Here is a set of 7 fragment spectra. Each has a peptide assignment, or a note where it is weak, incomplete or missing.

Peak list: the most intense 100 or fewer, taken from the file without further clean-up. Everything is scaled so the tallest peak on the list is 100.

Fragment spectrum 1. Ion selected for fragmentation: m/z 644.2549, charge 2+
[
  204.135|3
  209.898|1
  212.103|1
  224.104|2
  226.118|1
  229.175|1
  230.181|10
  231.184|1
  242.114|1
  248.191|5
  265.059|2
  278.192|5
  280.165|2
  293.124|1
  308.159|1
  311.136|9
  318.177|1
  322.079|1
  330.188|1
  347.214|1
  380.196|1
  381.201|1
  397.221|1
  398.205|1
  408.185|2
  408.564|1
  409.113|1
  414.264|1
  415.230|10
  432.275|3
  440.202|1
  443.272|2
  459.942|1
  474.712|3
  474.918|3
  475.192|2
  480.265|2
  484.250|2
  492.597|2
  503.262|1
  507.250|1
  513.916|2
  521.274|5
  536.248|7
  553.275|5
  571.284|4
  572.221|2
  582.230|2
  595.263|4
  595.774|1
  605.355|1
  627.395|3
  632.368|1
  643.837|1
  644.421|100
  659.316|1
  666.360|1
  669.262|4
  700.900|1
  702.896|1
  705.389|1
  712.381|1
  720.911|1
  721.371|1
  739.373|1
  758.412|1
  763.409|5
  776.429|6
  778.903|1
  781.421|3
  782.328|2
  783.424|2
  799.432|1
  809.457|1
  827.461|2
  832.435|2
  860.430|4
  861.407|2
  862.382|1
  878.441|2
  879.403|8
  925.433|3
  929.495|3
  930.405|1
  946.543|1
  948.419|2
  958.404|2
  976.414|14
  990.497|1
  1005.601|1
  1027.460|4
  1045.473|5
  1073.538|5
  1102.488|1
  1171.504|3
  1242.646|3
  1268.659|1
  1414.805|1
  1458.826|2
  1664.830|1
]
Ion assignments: 204.135 is y2, 318.177 is y3, 415.230 is y4, 582.230 is y5, 669.262 is y6, 879.403 is y8, 440.202 is y8++, 242.114 is b3, 409.113 is b4, 397.221 is y4-H2O, 398.205 is y4-NH3, 484.250 is y5-H3PO4, 571.284 is y6-H3PO4, 781.421 is y8-H3PO4, 862.382 is y8-NH3, 948.419 is y9-H3PO4, 474.712 is y9-H3PO4++, 1045.473 is y10-H3PO4, 1102.488 is y11-H3PO4, 224.104 is b3-H2O, 311.136 is b4-H3PO4, 408.185 is b5-H3PO4, 521.274 is b6-H3PO4, 595.263 is p-H3PO4++, 322.079 is GPS(+79.97) internal, 475.192 is PS(+79.97)PL internal
Likeliest peptide: SGPS(+79.97)PLSS(+79.97)PNGK (0.98)
Mass error: +0.6 ppm
Backbone bonds with an ion: 7 of 11

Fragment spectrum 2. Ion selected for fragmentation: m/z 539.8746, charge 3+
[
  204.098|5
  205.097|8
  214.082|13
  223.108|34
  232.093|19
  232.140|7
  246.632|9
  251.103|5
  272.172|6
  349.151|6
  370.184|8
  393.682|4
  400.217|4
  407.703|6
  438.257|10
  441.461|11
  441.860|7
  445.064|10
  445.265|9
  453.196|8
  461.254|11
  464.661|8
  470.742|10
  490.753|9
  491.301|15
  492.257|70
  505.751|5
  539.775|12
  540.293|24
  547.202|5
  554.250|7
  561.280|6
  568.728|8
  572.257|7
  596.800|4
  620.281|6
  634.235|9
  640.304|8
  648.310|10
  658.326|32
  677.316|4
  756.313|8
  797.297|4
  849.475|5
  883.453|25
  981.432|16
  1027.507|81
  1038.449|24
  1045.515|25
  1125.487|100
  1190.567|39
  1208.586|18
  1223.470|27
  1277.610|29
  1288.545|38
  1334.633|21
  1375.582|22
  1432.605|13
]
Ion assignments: 232.140 is y2, 492.257 is y4, 246.632 is y4++, 756.313 is y6, 568.728 is y9++, 1223.470 is y10, 232.093 is b3, 561.280 is y5-H3PO4, 658.326 is y6-H3PO4, 981.432 is y8-H3PO4, 1038.449 is y9-H3PO4, 1125.487 is y10-H3PO4, 1288.545 is y11-H3PO4, 1375.582 is y12-H3PO4, 1432.605 is y13-H3PO4, 214.082 is b3-H2O, 204.098 is a3, 223.108 is SY-CO internal, 251.103 is SY internal
Likeliest peptide: SGSYSGRS(+79.97)PS(+79.97)PYGR (0.65) or S(+79.97)GSYSGRSPS(+79.97)PYGR (0.25)

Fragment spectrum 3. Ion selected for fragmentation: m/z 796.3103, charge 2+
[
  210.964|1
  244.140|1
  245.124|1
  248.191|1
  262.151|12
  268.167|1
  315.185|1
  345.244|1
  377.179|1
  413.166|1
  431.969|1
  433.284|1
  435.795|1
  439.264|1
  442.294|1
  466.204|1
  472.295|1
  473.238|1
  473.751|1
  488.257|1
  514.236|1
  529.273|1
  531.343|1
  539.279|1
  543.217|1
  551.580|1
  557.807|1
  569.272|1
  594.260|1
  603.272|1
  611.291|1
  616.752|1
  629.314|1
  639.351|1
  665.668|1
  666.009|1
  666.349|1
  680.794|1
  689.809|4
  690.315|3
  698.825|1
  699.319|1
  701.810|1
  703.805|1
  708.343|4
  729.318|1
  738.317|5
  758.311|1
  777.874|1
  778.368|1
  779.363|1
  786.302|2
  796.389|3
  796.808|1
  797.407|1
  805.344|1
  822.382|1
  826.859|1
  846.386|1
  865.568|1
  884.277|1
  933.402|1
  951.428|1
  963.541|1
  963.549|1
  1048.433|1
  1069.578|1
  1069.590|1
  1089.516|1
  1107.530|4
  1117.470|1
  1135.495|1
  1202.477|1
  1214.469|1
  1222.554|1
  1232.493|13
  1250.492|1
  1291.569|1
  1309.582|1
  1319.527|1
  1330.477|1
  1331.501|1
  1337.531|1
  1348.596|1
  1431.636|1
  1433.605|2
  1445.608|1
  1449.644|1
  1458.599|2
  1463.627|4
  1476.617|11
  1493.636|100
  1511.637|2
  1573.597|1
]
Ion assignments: 262.151 is y2, 377.179 is y3, 514.236 is y4, 611.291 is y5, 708.343 is y6, 822.382 is y7, 951.428 is y8, 1107.530 is y9, 1222.554 is y10, 1309.582 is y11, 884.277 is b7, 1330.477 is b11, 244.140 is y2-H2O, 245.124 is y2-NH3, 594.260 is y5-NH3, 1089.516 is y9-H2O, 603.272 is y10-NH3++, 1291.569 is y11-H2O, 689.809 is y12-H3PO4++, 543.217 is b5-H3PO4, 786.302 is b7-H3PO4, 1117.470 is b10-H3PO4, 1232.493 is b11-H3PO4, 616.752 is b11-H3PO4++, 1319.527 is b12-H3PO4, 690.315 is y12-H3PO4++ isotope
Likeliest peptide: DS(+79.97)SDRENPPHDSR (0.80) or DSS(+79.97)DRENPPHDSR (0.20)

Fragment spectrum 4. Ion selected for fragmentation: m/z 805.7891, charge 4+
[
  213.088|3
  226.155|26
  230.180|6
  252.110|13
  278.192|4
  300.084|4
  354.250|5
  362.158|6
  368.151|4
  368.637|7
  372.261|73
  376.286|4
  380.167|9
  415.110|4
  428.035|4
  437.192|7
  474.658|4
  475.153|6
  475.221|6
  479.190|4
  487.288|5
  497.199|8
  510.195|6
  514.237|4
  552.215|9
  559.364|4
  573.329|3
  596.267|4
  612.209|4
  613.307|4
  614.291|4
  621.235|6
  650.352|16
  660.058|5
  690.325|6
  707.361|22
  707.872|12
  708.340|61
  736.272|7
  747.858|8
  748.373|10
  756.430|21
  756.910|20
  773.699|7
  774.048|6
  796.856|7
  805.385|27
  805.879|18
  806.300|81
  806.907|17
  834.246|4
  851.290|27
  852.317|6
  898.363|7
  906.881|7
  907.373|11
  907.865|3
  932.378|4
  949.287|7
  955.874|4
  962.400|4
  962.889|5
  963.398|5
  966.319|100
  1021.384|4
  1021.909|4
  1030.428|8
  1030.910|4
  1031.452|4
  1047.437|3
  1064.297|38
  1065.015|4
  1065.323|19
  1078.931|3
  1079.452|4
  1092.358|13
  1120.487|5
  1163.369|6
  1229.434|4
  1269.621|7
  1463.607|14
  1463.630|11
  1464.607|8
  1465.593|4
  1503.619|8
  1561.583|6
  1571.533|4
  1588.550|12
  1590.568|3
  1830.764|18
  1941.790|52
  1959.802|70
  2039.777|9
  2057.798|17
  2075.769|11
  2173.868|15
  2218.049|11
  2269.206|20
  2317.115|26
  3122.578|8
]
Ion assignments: 372.261 is y3, 487.288 is y4, 650.352 is y5, 932.378 is y7, 1561.583 is y13, 2057.798 is y17, 1078.931 is y18++, 252.110 is b2, 380.167 is b3, 437.192 is b4, 552.215 is b5, 834.246 is b7, 949.287 is b8, 1064.297 is b9, 1163.369 is b10, 354.250 is y3-H2O, 475.221 is y8-H3PO4++, 1120.487 is y10-H3PO4, 1463.607 is y13-H3PO4, 1830.764 is y16-H3PO4, 955.874 is y16-H2O++, 1959.802 is y17-H3PO4, 2039.777 is y17-H2O, 2173.868 is y19-H3PO4, 362.158 is b3-H2O, 621.235 is b6-H3PO4, 736.272 is b7-H3PO4, 368.637 is b7-H3PO4++, 851.290 is b8-H3PO4, 966.319 is b9-H3PO4, 2075.769 is b19-H3PO4, 213.088 is DP internal, 226.155 is PK internal, 497.199 is EETH internal, 1464.607 is y13-H3PO4 isotope
Likeliest peptide: HNQGDS(+79.97)DDDVEETHPMDGNDS(+79.97)DYDPKK (0.99)
Mass error: -0.4 ppm
Backbone bonds with an ion: 13 of 26

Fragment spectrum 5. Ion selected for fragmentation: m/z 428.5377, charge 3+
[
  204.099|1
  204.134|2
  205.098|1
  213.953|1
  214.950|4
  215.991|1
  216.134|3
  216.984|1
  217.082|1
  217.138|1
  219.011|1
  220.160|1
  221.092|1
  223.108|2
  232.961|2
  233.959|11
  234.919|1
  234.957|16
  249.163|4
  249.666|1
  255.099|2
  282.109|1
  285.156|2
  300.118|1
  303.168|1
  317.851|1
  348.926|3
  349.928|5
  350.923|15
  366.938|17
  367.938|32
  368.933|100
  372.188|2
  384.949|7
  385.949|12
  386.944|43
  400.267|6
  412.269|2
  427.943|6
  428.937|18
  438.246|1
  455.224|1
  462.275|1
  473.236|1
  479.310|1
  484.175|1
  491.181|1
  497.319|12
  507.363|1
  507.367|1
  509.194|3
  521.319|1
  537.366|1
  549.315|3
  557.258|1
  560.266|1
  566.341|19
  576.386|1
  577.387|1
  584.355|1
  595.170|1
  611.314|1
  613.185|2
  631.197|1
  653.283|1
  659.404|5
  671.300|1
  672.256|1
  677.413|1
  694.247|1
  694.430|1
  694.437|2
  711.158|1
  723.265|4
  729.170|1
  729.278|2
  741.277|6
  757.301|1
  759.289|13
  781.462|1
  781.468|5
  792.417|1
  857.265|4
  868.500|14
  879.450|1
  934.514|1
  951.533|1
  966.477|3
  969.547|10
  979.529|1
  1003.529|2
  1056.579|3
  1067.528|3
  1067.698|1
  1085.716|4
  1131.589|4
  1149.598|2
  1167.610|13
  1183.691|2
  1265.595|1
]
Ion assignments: 400.267 is y3, 497.319 is y4, 249.163 is y4++, 792.417 is y6, 879.450 is y7, 966.477 is y8, 1067.528 is y9, 217.082 is b2, 479.310 is y4-H2O, 566.341 is y5-H3PO4, 694.437 is y6-H3PO4, 781.468 is y7-H3PO4, 868.500 is y8-H3PO4, 969.547 is y9-H3PO4, 1056.579 is y10-H3PO4, 300.118 is b3-H2O, 249.666 is y4++ isotope
Likeliest peptide: ESTSSKS(+79.97)PPRK (0.95)
Mass error: -0.4 ppm
Backbone bonds with an ion: 6 of 10

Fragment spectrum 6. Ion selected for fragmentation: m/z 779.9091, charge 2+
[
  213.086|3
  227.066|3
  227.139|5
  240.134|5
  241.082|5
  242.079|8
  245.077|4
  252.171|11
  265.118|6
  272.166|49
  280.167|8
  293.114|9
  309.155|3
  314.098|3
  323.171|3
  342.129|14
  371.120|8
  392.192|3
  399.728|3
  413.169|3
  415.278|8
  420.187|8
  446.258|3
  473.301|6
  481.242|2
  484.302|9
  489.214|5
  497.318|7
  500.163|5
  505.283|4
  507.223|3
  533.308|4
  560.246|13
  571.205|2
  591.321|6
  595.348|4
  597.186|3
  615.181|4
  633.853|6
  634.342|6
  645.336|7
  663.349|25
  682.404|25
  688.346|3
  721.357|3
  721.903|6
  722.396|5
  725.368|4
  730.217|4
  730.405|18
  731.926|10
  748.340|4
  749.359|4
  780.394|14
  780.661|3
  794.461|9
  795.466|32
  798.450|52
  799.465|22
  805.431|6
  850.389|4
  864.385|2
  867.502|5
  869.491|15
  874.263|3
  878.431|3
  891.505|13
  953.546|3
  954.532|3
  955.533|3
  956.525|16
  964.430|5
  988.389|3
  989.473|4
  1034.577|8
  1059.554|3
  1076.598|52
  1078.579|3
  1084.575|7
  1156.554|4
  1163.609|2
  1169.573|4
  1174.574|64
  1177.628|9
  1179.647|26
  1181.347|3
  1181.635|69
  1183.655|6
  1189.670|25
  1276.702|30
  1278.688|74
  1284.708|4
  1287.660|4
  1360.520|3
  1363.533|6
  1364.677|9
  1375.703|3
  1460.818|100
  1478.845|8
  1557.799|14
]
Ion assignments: 850.389 is y7, 964.430 is y8, 1174.574 is y10, 272.166 is b3, 1287.660 is b12, 1076.598 is y10-H3PO4, 1156.554 is y10-H2O, 1169.573 is b11-NH3, 1189.670 is b12-H3PO4, 595.348 is b12-H3PO4++
Likeliest peptide: TAVIPINGS(+79.97)PRTPR (0.50) or TAVIPINGSPRT(+79.97)PR (0.40)

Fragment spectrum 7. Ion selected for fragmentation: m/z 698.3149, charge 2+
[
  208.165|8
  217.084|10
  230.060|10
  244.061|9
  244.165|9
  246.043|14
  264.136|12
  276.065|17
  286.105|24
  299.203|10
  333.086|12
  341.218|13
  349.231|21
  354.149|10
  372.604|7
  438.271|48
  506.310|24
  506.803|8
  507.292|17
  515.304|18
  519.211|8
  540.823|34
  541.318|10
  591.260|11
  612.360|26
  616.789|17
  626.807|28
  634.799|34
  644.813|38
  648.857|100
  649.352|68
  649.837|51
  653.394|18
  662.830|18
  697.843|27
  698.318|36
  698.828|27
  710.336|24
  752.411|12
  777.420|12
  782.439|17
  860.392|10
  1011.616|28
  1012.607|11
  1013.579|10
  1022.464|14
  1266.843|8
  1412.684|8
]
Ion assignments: 244.165 is y2, 341.218 is y3, 438.271 is y4, 507.292 is y5-H3PO4, 860.392 is b8-H3PO4, 519.211 is b9-H2O++, 698.318 is p++
Likeliest peptide: LSMEDSKS(+79.97)PPPK (0.40) or LSMEDS(+79.97)KSPPPK (0.35) or LS(+79.97)MEDSKSPPPK (0.15)

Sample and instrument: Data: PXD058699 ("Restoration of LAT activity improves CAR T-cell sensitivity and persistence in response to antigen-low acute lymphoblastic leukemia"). Source organism: Homo sapiens. Enzyme used for proteolysis: trypsin. Instrument used: Q Exactive HF-X. Processing: isotope clusters collapsed and converted to charge 1; other peaks left as measured.